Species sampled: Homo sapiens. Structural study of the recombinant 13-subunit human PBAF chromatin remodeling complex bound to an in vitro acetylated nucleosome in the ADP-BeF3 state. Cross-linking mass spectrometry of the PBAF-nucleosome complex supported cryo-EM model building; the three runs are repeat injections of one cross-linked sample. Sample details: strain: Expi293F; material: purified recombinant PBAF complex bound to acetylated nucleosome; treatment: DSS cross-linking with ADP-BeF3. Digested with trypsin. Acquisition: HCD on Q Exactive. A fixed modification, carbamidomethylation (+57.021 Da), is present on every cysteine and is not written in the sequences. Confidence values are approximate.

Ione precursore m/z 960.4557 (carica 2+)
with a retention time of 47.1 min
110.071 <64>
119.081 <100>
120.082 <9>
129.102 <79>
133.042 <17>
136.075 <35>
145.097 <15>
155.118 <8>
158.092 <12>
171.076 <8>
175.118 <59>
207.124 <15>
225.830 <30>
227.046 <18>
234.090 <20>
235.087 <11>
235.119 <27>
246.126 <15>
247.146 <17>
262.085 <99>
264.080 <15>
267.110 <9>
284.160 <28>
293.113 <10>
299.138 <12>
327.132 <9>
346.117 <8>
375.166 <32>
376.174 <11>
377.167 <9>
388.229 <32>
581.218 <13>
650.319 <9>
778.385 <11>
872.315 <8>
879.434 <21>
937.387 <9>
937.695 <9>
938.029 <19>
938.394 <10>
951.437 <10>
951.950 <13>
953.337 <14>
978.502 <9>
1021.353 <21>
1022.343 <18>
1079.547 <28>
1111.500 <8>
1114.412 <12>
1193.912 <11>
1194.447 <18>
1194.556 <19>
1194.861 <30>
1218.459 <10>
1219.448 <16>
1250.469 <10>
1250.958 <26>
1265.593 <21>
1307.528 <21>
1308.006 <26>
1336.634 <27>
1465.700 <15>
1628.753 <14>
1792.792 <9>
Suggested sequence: KYYEAADTVTQFDNVR
ID confidence: secure, 99%
PTMs: none; Precursor mass error: -4.8 ppm; Matched intensity: 25%; Protein: SWI/SNF complex subunit SMARCC2 (SMARCC2, Q8TAQ2); Residues: 13-28; Organism: Homo sapiens; Termini: one end was not made by the enzyme
Fragment annotation: y1 175.118; immonium Y 136.075; y3 388.229; y9 1079.547; y12 1336.634; y11 1265.593; y7 879.434; y10 1194.556; y13 1465.700; y14 1628.753; precursor-NH3 2+ 951.950; y1-NH3 158.092; y6 778.385; precursor-H2O 2+ 951.437; y8 978.502; immonium F 120.082; y5 650.319